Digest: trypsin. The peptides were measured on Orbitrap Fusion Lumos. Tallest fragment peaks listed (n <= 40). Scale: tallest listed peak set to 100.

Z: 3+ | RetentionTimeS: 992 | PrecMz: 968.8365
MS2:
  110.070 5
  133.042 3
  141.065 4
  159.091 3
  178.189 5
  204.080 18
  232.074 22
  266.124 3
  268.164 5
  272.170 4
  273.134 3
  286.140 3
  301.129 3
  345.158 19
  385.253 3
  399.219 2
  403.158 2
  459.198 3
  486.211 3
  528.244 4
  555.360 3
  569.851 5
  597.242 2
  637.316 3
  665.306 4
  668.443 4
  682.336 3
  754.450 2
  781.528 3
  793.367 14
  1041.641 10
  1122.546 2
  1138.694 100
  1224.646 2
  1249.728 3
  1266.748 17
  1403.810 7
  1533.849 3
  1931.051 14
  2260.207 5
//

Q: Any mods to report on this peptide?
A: Yep: carbamidomethylation on C1.

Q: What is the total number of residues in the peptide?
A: Length: 25 residues.

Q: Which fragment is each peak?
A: y2 +PR at 272.170, y3 +L at 385.253, y5 +AV at 555.360, y6 +I at 668.443, y7 +I at 781.528, y9 +PY at 1041.641, y10 +P at 1138.694, y10++ at 569.851, y11 +Q at 1266.748, y12 +H at 1403.810, y17 at 1931.051, y20 +TDI at 2260.207, b2 +C[Carbamidomethyl]A at 232.074, b3 +L at 345.158, b4 +N at 459.198, y11-NH3 at 1249.728, a1 at 133.042, a2 at 204.080, int. HQ at 266.124, int. PVA at 268.164, int. NW-CO at 273.134, int. NW at 301.129, int. WTD at 403.158, int. PVAME at 528.244, int. PVAMEH at 665.306, H immonium at 110.070, W immonium at 159.091

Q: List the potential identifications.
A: C[Carbamidomethyl]ALNWTDIPVAMEHQPPYIIAVLPR
Estimated confidence: 99%
Other candidates: nothing close

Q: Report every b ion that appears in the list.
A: b2, b3 and b4.

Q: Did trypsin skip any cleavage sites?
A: No, none.

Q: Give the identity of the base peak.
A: The peak at m/z 1138.694 is the ion y10, which here means the last 10 residues (PPYIIAVLPR), charge 1+.